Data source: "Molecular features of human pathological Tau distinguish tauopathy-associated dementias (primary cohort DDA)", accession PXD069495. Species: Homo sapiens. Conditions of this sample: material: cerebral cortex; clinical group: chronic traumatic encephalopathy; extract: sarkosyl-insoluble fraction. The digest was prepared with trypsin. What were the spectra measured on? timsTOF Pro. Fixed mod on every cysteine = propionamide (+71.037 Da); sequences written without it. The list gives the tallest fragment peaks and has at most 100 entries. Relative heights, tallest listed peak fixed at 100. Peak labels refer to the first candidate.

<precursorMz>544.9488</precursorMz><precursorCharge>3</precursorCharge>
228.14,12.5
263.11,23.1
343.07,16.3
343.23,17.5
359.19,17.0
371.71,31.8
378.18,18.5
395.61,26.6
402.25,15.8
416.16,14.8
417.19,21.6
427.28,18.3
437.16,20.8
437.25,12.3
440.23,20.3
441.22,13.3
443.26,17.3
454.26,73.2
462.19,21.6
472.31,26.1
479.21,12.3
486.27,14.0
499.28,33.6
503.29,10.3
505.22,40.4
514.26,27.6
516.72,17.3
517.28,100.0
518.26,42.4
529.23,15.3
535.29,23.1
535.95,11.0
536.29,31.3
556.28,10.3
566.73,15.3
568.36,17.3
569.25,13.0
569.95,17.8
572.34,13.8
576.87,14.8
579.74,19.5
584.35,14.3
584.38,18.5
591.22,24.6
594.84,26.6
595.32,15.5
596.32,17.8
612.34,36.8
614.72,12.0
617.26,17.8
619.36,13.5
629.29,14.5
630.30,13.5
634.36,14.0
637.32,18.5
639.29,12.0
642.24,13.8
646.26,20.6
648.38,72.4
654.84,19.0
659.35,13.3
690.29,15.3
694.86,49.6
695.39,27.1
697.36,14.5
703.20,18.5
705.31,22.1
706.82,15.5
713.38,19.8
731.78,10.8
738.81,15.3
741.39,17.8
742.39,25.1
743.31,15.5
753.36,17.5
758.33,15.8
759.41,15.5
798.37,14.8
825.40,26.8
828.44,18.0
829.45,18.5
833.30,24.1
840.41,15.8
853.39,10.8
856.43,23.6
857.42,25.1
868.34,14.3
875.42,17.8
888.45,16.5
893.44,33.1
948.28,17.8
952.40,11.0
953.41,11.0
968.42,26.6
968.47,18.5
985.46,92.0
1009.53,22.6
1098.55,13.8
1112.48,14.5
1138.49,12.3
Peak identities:
| m/z | ion |
|---|---|
| 535.29 | y4 |
| 648.38 | y5 |
| 228.14 | b2 |
| 612.34 | b5 |
| 741.39 | b6 |
| 856.43 | b7 |
| 985.46 | b8 |
| 1098.55 | b9 |
| 343.23 | y3-CH4SO |
| 518.26 | y4-NH3 |
| 584.38 | y5-CH4SO |
| 759.41 | y6-H2O |
| 875.42 | y7-NH3 |
| 595.32 | b5-NH3 |
| 584.35 | a5 |
First choice: NIRDLEDEIQM[Oxidation]LK
How sure: near certain, 99%
Alternatives: none in contention
Modifications: oxidation on M11
Elemental formula: C68H117N19O25S
Theoretical neutral mass: 1631.8189 Da
Error: +3.5 ppm
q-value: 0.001
Source protein: ERC protein 2 (ERC2, O15083)
Protein's organism: Homo sapiens
Observed mass: 1631.825 Da